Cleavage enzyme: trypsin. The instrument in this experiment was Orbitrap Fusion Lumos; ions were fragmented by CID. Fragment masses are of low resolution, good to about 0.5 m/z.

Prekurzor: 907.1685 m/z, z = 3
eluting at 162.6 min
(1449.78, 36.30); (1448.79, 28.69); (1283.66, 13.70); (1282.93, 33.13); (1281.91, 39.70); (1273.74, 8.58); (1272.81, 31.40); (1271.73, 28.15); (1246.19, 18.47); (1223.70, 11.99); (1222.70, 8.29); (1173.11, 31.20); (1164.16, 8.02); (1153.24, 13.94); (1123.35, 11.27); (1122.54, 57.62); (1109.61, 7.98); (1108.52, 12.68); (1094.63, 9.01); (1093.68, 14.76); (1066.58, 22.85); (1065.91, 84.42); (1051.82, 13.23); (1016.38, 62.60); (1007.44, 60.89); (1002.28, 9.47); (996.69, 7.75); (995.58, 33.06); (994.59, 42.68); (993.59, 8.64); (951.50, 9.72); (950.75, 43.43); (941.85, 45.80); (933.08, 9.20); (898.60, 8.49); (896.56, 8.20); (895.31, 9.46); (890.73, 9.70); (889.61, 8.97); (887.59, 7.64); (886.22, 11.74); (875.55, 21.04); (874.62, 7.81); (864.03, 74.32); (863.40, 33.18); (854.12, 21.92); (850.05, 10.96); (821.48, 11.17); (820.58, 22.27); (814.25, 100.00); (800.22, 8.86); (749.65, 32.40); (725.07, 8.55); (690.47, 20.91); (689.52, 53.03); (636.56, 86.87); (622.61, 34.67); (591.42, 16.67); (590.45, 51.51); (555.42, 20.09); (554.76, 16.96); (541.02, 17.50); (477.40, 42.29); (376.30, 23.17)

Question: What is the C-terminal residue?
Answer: The residue is lysine (K).

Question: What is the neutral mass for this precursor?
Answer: Take the m/z, subtract 1.00728, multiply what remains by 3, and you get 2718.484 Da.

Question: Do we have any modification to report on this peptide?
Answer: Yes. Modification list: a TMT 6/10/11-plex tag on the N-terminus, a TMT 6/10/11-plex tag on K4 and a TMT 6/10/11-plex tag on K18.

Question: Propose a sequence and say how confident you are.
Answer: [+229.1629]-GETK[+229.1629]SFYPEEVSSMVLTK[+229.1629]
Reliability: 99%

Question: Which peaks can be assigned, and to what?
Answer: y1 at 376.30; y2 at 477.40; b6²⁺ at 554.76; y3 at 590.45; y3 M+1 at 591.42; b7²⁺ at 636.56; y4 at 689.52; y4 M+1 at 690.47; y11²⁺ at 725.07; b9²⁺ at 749.65; b10²⁺ at 814.25; y5 at 820.58; y5 M+1 at 821.48; b11²⁺ at 863.40; b4 at 874.62; y6-H2O at 889.61; b13²⁺ at 950.75; y7 at 994.59; y7 M+1 at 995.58; b14²⁺ at 1016.38; b15²⁺ at 1065.91; y8 at 1093.68; y8 M+1 at 1094.63; b6 at 1108.52; b6 M+1 at 1109.61; b16²⁺ at 1122.54; b17²⁺ at 1173.11; y9 at 1222.70; b7 at 1271.73; y11 at 1448.79

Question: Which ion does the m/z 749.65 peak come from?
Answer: The peak at m/z 749.65 comes from b9²⁺, that is, the first 9 residues (GETKSFYPE), charge 2+.

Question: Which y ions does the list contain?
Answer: y1, y2, y3, y4, y5, y7, y8, y9 and y11.